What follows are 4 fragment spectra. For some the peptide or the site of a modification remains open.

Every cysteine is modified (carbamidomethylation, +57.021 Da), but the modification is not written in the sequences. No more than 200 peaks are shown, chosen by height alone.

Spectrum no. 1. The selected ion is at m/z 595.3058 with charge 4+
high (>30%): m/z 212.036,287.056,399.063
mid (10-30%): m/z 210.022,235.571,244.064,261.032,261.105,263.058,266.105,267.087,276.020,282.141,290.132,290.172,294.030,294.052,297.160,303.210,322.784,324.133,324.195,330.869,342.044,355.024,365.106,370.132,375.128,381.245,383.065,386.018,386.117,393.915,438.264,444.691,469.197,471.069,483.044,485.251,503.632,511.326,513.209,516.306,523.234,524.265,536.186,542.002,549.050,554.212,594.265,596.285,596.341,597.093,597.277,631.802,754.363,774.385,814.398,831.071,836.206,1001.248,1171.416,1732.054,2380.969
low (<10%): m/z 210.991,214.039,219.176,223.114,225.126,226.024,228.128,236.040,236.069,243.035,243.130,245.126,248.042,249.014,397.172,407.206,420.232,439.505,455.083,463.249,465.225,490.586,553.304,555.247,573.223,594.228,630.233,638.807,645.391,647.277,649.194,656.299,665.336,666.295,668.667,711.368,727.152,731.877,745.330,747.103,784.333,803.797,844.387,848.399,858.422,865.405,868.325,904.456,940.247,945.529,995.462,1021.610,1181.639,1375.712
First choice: NYNVSLVNVLNLEDEPFDRK
Est. probability: 60%
Annotated peaks:
- 303.21: y(2)
- 375.13: b(3)-17
- 631.80: y(10)^2
- 774.39: y(6)-17
- 904.46: b(8)
- 1375.71: y(11)

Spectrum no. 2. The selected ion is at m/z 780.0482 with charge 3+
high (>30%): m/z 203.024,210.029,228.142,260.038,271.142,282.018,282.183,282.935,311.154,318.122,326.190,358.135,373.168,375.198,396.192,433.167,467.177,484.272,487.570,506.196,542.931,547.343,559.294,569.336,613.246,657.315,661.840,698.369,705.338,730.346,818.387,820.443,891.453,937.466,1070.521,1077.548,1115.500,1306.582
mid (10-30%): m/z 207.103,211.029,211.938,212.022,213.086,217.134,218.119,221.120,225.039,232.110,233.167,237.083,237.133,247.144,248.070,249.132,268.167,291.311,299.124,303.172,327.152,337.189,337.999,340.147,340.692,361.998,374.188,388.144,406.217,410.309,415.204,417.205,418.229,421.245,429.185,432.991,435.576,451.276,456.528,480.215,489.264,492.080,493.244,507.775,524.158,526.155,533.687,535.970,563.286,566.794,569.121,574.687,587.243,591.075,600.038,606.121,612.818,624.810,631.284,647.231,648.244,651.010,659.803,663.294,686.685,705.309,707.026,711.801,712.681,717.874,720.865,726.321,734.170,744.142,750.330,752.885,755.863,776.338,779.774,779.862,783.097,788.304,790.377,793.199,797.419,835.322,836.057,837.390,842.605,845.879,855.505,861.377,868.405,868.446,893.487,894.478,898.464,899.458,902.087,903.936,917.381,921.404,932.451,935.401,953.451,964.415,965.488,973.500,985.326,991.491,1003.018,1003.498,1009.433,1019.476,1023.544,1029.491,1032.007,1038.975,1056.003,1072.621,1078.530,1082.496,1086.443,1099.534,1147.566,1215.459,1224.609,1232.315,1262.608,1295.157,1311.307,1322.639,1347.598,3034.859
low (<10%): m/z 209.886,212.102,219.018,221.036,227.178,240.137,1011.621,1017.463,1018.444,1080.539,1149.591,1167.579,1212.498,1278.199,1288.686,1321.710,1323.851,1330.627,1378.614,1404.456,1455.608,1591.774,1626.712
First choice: AQAMETNGTLPFWASGEPFKR
Est. probability: 90%
Annotated peaks:
- 271.14: b(3)
- 1077.55: y(9)
- 820.44: y(7)
- 547.34: y(4)
- 891.45: y(8)
- 612.82: y(10)^2
- 717.87: y(12)^2
- 217.13: y(3)-17^2
- 1224.61: y(10)
- 1017.46: b(10)

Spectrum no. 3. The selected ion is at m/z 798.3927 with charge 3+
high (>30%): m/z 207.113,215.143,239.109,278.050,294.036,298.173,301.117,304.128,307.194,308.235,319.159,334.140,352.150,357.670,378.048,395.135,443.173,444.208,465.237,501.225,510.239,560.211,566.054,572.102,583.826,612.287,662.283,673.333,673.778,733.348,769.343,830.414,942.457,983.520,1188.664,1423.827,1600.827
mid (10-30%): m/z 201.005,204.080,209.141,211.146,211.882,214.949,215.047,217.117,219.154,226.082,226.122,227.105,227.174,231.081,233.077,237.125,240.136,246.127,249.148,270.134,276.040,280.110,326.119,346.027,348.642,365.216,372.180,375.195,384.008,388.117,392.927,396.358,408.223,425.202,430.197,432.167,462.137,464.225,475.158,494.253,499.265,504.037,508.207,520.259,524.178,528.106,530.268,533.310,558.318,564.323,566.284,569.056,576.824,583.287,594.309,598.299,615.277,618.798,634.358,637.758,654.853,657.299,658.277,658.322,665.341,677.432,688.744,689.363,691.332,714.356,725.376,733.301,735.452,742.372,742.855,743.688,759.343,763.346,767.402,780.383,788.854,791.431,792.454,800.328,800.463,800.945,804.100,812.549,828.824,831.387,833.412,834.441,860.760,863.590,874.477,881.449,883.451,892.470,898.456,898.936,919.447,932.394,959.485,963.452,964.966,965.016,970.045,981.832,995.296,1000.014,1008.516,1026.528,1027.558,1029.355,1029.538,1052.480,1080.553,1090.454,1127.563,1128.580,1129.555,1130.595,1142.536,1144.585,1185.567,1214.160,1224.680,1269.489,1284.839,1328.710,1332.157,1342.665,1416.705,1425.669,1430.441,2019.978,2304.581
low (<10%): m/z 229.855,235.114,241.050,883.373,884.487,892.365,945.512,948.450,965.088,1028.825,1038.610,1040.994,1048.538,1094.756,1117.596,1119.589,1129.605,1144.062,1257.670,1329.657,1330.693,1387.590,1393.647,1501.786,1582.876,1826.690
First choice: SFCAGGDVATVAIFNFNKEFAK
Est. probability: 60%
Annotated peaks:
- 207.11: a(2)
- 395.14: b(3)
- 365.22: y(3)
- 883.45: y(7)
- 791.43: y(14)-18^2
- 1000.01: y(19)^2
- 1328.71: y(11)
- 494.25: y(4)
- 499.27: y(8)^2
- 898.46: y(16)-18^2
- 1127.56: y(9)-17
- 1144.59: y(9)
- 1257.67: y(10)

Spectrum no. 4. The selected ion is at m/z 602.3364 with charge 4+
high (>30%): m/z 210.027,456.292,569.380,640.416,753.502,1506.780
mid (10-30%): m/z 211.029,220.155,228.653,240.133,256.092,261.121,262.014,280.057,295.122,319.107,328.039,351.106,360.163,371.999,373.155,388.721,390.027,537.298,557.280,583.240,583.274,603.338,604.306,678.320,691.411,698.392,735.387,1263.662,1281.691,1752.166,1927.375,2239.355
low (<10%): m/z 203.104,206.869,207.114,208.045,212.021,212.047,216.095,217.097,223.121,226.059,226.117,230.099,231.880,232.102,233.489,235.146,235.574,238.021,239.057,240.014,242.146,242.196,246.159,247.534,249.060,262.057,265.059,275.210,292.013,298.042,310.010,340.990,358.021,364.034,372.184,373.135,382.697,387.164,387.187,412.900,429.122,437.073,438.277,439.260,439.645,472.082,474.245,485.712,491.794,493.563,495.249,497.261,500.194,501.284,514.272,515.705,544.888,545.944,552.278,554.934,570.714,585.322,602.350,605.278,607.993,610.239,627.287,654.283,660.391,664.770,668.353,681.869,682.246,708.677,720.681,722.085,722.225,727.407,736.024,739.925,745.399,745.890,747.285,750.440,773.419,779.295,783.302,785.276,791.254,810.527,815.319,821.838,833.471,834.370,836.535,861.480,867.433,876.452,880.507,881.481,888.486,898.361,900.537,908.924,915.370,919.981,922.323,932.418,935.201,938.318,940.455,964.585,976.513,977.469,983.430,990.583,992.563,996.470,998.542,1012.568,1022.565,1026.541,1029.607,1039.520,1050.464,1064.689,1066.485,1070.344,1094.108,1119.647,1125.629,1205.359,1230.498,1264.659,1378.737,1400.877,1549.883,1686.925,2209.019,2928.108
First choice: QKPPKDVPEVYPQM(+15.99)LALPIAR
Est. probability: 90%
Annotated peaks:
- 456.29: y(4)
- 569.38: y(5)
- 640.42: y(6)
- 753.50: y(7)
- 1506.78: b(13)
- 1281.69: b(11)
- 228.65: y(4)^2
- 1263.66: b(11)-18
- 557.28: internal-PQM(+15.99)LA
- 240.13: b(2)-17
- 388.72: b(7)-17^2
- 373.16: internal-PQM(+15.99)
- 439.26: y(4)-17
- 1378.74: b(12)
- 501.28: b(9)-18^2
- 745.40: b(13)-17^2
- 246.16: y(2)
- 900.54: y(8)
- 1549.88: y(14)-64
- 836.54: y(8)-64
- 1264.66: b(11)-18 iso1

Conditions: The sample was obtained from Saccharomyces cerevisiae. Proteolytic enzyme: trypsin. Recorded on impact II. The peak lists were processed by MaxQuant, which moves fragments of known charge to their 1+ m/z.